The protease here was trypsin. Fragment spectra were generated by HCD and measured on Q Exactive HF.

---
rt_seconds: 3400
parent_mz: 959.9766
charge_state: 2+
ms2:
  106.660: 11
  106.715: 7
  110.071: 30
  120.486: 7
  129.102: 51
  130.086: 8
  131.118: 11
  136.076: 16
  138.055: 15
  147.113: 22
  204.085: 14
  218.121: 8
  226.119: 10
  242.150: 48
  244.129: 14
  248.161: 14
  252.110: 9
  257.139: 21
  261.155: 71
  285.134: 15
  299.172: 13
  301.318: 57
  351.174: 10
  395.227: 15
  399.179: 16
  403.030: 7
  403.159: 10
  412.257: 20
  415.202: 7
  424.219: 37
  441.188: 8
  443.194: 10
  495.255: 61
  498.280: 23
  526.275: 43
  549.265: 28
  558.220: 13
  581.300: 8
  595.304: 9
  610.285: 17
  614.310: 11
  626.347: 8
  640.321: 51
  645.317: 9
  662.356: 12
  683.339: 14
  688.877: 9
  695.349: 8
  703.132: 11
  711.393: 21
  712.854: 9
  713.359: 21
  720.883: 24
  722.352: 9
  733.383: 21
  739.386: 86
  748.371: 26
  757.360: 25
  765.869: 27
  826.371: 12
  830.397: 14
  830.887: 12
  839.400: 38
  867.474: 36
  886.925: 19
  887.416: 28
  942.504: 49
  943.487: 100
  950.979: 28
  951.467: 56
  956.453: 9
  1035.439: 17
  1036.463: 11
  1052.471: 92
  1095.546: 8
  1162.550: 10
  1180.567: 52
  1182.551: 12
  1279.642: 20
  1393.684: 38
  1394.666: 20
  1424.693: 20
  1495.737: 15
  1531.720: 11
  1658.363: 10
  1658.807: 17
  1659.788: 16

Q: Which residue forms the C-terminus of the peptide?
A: K (lysine).

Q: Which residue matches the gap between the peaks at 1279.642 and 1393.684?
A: The residue mass of asparagine (N) is 114.043, which matches the gap of 114.042.

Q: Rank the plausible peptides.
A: LQFHNVKPECLDAYNK - 0.99

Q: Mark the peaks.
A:
  1052.471 y9+
  739.386 b6+
  261.155 y2+
  495.255 y4+
  951.467 prec-NH3++
  1180.567 y10+
  640.321 b5+
  129.102 y1-H2O+
  242.150 b2+
  526.275 b4+
  1393.684 y12+
  839.400 y14++
  424.219 y3+
  867.474 b7+
  110.071 imm(H)
  950.979 prec-H2O++
  765.869 y13++
  748.371 b13++
  757.360 y13-NH3++
  498.280 a4+
  147.113 y1+
  257.139 int. FH-CO
  711.393 a6+
  1279.642 y11+
  1424.693 b12+
  886.925 b15++
  1658.807 b14+
  610.285 y5+
  1035.439 y9-NH3+
  136.076 imm(Y)
  399.179 int. FHN
  1659.788 y14-H2O+
  1495.737 b13+
  285.134 int. FH
  830.397 y14-H2O++
  244.129 y2-NH3+
  558.220 int. PECLD
  826.371 y7+
  830.887 y14-NH3++
  1162.550 y10-H2O+
  443.194 int. PECL
  252.110 int. HN
  712.854 b12++
  722.352 b6-NH3+
  130.086 y1-NH3+

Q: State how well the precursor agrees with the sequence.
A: Expected m/z 959.9776; deviation -1.1 ppm.

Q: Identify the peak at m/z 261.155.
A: The m/z 261.155 peak is y2+, meaning the last 2 residues (NK), charge 1+.

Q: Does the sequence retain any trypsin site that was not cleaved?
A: None were missed.